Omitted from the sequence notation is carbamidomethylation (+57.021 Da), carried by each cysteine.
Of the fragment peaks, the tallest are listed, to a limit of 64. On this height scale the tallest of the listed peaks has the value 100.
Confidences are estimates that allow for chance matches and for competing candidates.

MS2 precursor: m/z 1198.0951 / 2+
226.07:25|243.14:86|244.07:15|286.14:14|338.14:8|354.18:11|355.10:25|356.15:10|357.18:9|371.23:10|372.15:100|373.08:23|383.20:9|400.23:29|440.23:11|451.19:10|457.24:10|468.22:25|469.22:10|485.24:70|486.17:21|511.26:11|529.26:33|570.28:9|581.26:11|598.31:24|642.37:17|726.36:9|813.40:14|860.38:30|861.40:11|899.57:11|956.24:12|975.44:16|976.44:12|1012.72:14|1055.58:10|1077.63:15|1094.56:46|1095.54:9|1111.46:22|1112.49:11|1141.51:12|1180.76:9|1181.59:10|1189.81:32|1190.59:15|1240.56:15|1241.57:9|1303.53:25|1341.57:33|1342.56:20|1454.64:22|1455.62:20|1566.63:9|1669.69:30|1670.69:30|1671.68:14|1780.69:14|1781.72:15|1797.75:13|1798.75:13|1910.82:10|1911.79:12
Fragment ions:
b2-NH3	226.07
b2	243.14
y2	286.14
b3-H2O	354.18
b3-NH3	355.10
b3	372.15
b3 isotope	373.08
y3-NH3	383.20
y3	400.23
a4	457.24
b4-NH3	468.22
b4-NH3 isotope	469.22
b4	485.24
b4 isotope	486.17
y4-H2O	511.26
y4	529.26
a5	570.28
b5-NH3	581.26
b5	598.31
y5	642.37
b6	726.36
b7	813.40
y7	860.38
y7 isotope	861.40
y15^2	899.57
y16^2	956.24
y8	975.44
y8 isotope	976.44
y17^2	1012.72
b18^2	1055.58
y9-NH3	1094.56
y9-NH3 isotope	1095.54
y9	1111.46
y9 isotope	1112.49
y10	1240.56
y10 isotope	1241.57
y11	1341.57
y11 isotope	1342.56
y12	1454.64
y12 isotope	1455.62
y14	1669.69
y14 isotope	1670.69
y15	1797.75
y15 isotope	1798.75
y16	1910.82
y16 isotope	1911.79
Proposed sequence: NQELLQSQLTEK(+8)DSMIENMK(+8), secure
Modifications: a heavy SILAC label on K12 and a heavy SILAC label on K20
Precursor mass error: +0.6 ppm
Bond coverage: 16 of 19
Species: Homo sapiens
Measured neutral mass: 2394.176 Da
Order not shown by the fragments: N1-Q2, S14-M15, M19-K20

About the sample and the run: Organism of origin: Homo sapiens. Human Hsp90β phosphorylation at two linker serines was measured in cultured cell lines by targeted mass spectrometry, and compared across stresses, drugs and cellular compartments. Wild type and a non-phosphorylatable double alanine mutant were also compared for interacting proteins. The peptides were measured on Orbitrap Fusion. Fragment m/z values are accurate only to about 0.5.